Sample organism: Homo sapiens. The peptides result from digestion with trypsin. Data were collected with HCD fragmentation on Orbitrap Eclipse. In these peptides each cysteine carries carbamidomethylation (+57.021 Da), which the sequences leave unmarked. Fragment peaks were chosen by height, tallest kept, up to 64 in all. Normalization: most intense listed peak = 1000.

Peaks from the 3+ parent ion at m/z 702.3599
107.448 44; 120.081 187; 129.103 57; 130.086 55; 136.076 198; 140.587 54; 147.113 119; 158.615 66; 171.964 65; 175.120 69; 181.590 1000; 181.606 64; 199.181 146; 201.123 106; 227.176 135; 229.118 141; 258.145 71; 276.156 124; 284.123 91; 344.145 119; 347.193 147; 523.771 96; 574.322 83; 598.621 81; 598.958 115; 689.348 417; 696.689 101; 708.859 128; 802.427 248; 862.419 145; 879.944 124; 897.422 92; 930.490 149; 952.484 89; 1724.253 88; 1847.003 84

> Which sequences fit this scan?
{"LLDLDYELAEQLDNIAEK": "near certain, 99%"}

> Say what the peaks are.
y1 (147.113) | y2 (276.156) | y3 (347.193) | y5 (574.322) | y6 (689.348) | y7 (802.427) | y8 (930.490) | b2 (227.176) | b7 (862.419) | y1-H2O (129.103) | y1-NH3 (130.086) | y2-H2O (258.145) | a2 (199.181) | prec-NH3+++ (696.689) | int LD-CO (201.123) | int LD (229.118) | int DLD (344.145) | Imm-Y (136.076)